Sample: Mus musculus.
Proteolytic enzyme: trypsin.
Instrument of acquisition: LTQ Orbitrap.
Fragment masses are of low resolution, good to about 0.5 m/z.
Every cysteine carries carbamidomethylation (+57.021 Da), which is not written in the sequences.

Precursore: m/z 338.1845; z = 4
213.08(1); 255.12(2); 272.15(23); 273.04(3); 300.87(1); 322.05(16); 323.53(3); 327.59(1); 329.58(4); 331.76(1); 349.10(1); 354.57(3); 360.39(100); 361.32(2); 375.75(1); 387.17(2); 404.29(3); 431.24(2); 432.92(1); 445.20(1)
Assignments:
404.29 y7++
322.05 y8+++
272.15 y2 or b2
360.39 y9+++ or b9+++
Best candidate: RDDRGPPQRPR (prob. 98%)
Mods: none
Elemental formula: C54H92N24O17
Theoretical neutral mass: 1348.7072 Da
Bonds covered: 2 of 10
Species: Mus musculus
Stretches of unproven order: R1-D3, G5-R11